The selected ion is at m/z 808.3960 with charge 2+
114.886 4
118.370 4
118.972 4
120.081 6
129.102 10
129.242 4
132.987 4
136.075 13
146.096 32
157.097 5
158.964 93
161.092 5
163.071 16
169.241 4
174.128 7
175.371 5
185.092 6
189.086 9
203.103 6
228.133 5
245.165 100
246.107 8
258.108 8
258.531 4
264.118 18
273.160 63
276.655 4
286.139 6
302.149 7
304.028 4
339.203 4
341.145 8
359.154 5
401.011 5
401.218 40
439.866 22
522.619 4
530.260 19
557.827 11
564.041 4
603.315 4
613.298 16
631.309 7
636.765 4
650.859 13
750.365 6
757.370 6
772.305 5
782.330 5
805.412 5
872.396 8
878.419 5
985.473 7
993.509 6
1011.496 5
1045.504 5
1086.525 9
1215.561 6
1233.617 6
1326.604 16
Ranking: {"(+26)-VFQETLDKYTTTSG": "90%"}
Mods: an acetaldehyde adduct on the N-terminus | Intensity explained: 57% | Bonds covered: 8 of 13 | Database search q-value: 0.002 | Protein: Thioredoxin domain-containing protein (NVIE_010760, A0A060HIE3) | Residues: 224-237 | Observed mass: 1614.777 Da | Residues the ladder does not order: V1-F2, K8-T11, S13-G14
Peak identities:
120.081 → immonium F
136.075 → immonium Y
161.092 → internal TS-CO
163.071 → y2
185.092 → internal TT-H2O
189.086 → internal TS
203.103 → internal TT
245.165 → a2
246.107 → y3-H2O
258.108 → internal QE
264.118 → y3
273.160 → b2
341.145 → internal QET-H2O
359.154 → internal QET
401.218 → b3
530.260 → b4
603.315 → a5
613.298 → b5-H2O
631.309 → b5
757.370 → y7
872.396 → y8
985.473 → y9
1086.525 → y10
1215.561 → y11
1233.617 → b10-H2O
1326.604 → y12-NH3

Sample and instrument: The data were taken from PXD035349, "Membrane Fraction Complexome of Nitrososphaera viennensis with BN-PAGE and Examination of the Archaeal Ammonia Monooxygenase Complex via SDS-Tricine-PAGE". The sample originates from Nitrososphaera viennensis EN76. The sample: strain: EN76; material: membrane fraction; medium: freshwater medium with ammonium chloride and pyruvate; setting: continuous bioreactor culture; extract: n-dodecyl-beta-D-maltoside solubilised membrane proteins, gel bands. Proteins were digested with trypsin. Instrument = Q Exactive HF. These are deconvoluted peaks, so an ion of higher charge, the precursor included, can appear at its 1+ m/z.